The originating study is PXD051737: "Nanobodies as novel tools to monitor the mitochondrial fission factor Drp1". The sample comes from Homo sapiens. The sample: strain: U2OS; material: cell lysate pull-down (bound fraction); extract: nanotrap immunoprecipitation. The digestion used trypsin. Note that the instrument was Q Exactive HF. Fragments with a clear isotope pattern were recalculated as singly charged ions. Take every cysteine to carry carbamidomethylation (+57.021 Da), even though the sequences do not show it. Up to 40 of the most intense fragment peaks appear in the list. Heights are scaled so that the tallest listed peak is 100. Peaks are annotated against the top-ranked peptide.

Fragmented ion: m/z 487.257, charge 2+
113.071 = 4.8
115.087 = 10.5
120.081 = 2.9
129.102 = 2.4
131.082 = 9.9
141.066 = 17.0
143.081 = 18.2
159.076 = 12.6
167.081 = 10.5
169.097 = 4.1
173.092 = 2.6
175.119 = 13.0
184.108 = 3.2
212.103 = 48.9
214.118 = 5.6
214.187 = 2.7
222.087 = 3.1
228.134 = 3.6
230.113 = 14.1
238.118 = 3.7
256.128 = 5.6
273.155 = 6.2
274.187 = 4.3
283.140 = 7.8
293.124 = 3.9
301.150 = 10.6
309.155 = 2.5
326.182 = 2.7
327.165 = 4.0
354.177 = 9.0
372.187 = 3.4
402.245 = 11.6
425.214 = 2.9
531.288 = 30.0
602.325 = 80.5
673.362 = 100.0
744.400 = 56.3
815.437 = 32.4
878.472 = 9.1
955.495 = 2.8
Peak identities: {"int AA-CO": 115.087, "a2": 131.082, "b2-H2O": 141.066, "int AA": 143.081, "b2": 159.076, "y1": 175.119, "b3-H2O": 212.103, "int AAA": 214.118, "b3": 230.113, "a4": 273.155, "y2": 274.187, "b4-H2O": 283.140, "b4": 301.150, "b5-H2O": 354.177, "b5": 372.187, "b6-H2O": 425.214, "y4": 531.288, "y5": 602.325, "y6": 673.362, "y7": 744.400, "y8": 815.437}
Match: SAAAAAQEVR (high)
PTMs: none
Elemental formula: C39H68N14O15
Explained intensity: 85%
Bonds covered: 7 of 9
From protein: Cullin-4B (CUL4B, Q13620)